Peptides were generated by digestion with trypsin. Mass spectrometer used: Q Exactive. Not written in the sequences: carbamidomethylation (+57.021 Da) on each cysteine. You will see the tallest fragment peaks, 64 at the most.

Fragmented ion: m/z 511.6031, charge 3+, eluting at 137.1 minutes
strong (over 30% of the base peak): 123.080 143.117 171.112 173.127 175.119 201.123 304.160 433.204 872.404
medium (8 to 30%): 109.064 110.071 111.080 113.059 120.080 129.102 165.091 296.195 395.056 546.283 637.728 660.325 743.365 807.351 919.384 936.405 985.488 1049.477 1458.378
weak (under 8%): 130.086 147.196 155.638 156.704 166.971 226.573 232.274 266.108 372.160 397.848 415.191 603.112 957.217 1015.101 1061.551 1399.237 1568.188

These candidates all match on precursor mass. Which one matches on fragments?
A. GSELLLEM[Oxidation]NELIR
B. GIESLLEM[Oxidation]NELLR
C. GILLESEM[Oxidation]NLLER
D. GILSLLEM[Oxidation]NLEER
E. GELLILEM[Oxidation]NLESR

(D)

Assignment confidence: 0.99
Peak identities:
y1	175.119
y2	304.160
y3	433.204
y4	546.283
y5	660.325
y6	807.351
y7	936.405
y8	1049.477
b2	171.112
y3-H2O	415.191
y6-CH4SO	743.365
y7-CH4SO	872.404
y7-NH3	919.384
y8-CH4SO	985.488
a2	143.117
int(LS-CO)	173.127
int(LS)	201.123